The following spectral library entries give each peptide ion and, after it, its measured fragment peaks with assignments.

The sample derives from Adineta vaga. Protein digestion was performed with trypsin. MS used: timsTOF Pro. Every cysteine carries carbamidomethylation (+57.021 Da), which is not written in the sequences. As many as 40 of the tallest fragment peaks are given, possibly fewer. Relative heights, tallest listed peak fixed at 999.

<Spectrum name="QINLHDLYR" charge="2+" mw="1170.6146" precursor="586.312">
<mass_to_charge>251.150 253.095 286.147 303.178 339.169 356.196 364.238 413.720 451.268 465.744 501.247 512.252 520.774 521.264 521.744 529.776 530.270 530.804 534.768 535.257 566.294 568.797 577.803 578.331 680.335 686.329 687.445 703.352 713.336 725.487 726.497 757.352 803.476 809.379 816.439 870.437 922.462 930.480 1059.543 1069.509</mass_to_charge>
<i>184 56 80 212 63 303 95 75 241 200 64 57 125 504 64 301 674 60 60 101 370 96 75 80 192 74 63 999 67 53 75 110 64 376 452 115 581 740 87 60</i>
<annotation>"int. LH" "int. HD" "" "" "b3-NH3+" "b3+" "" "" "y3+" "y7++" "" "" "" "" "" "" "" "" "" "" "y4+" "" "p-NH3++" "" "" "y5-NH3+" "" "y5+" "" "" "" "" "" "" "y6+" "" "" "y7+" "" ""</annotation>
</Spectrum>
How sure: 99%